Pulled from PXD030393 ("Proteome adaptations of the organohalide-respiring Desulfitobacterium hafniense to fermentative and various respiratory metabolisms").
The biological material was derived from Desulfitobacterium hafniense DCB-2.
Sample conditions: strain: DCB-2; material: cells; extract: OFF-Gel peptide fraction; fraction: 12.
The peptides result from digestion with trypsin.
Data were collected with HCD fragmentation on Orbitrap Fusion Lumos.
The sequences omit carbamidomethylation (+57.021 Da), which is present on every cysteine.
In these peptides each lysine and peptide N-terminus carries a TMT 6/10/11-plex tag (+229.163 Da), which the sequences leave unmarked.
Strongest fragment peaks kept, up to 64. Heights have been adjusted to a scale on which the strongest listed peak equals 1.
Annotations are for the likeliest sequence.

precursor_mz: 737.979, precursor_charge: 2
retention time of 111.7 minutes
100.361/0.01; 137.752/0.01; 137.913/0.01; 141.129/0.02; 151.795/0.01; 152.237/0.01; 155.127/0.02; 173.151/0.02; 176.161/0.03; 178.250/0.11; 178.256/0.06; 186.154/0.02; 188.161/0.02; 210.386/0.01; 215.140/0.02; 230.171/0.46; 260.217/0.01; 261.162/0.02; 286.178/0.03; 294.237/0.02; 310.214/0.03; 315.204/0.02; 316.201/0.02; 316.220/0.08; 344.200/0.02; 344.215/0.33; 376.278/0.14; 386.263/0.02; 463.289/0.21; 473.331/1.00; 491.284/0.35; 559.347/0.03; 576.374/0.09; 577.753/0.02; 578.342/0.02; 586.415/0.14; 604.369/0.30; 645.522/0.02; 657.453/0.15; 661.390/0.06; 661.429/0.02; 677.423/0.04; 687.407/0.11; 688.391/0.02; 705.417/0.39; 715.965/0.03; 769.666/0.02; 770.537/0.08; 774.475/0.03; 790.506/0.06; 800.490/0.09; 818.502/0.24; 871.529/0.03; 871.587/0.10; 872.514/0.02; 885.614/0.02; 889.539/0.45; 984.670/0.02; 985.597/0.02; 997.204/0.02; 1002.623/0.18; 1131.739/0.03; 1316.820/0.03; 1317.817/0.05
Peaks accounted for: int(LT) (215.140), whole tag (230.171), int(FL) (261.162), int(TIA) (286.178), a1 (316.220), b1 (344.215), y1 (376.278), a2 (463.289), y2 (473.331), b2 (491.284), a3 (576.374), y3 (586.415), b3 (604.369), y4 (657.453), a4 (677.423), b4-H2O (687.407), b4-NH3 (688.391), b4 (705.417), y5 (770.537), a5 (790.506), b5-H2O (800.490), b5 (818.502), b6-H2O (871.529), y6 (871.587), b6-NH3 (872.514), b6 (889.539), y7 (984.670), b7-NH3 (985.597), b7 (1002.623), y8 (1131.739)
Plausible peptides:
* NFLTIALPK [0.99]
Elemental formula: C65[13C]8H121N13[15N]2O16 | Matched intensity: 85% | Source protein: ATP phosphoribosyltransferase (hisG, B8FP18) | Residues: 4-12 | Taxon: Desulfitobacterium hafniense | Residues whose order the peaks leave open: none